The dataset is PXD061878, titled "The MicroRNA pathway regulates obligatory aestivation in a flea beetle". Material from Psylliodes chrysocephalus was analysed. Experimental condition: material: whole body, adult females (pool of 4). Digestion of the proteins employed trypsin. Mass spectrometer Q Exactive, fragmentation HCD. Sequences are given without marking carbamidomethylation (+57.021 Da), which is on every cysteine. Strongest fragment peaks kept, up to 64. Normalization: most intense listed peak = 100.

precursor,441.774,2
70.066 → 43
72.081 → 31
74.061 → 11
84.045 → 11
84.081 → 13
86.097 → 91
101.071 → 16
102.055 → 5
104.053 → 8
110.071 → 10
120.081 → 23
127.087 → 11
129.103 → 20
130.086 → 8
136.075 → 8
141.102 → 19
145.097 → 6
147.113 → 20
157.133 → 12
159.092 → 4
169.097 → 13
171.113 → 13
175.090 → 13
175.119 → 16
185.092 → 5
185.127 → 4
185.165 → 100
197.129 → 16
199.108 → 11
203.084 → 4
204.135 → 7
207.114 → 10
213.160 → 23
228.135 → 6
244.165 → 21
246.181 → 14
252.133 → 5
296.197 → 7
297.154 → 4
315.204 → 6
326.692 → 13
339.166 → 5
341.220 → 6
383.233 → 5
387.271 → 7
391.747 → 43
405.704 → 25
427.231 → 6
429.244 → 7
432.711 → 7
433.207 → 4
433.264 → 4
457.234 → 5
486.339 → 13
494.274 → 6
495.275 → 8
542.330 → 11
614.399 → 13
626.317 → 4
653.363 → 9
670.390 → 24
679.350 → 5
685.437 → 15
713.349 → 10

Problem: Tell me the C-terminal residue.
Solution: K, that is, lysine.

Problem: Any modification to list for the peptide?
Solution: The answer is no.

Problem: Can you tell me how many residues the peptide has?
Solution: A total of 8 residues.

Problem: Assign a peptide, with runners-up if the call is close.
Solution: LVQLNAPK
Estimated confidence: 99%

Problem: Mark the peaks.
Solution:
  70.066 immonium P
  72.081 immonium V
  84.045 immonium Q-NH3
  84.081 immonium K-NH3
  86.097 immonium L/I
  101.071 immonium Q
  129.103 y1-H2O
  130.086 y1-NH3
  141.102 internal-AP-CO
  147.113 y1
  169.097 internal-AP
  185.165 a2
  213.160 b2
  228.135 internal-VQ
  244.165 y2
  315.204 y3
  341.220 b3
  427.231 internal-QLNA
  429.244 y4
  433.264 precursor-NH3²⁺
  542.330 y5
  653.363 y6-NH3
  670.390 y6

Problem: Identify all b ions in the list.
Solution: b2 and b3.

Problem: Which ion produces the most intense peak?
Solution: The m/z 185.165 peak is a2, meaning the first 2 residues (LV), charge 1+, minus CO.

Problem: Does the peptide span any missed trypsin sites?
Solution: No missed sites.

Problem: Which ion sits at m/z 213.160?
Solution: The signal at m/z 213.160 corresponds to b2, namely the first 2 residues (LV), charge 1+.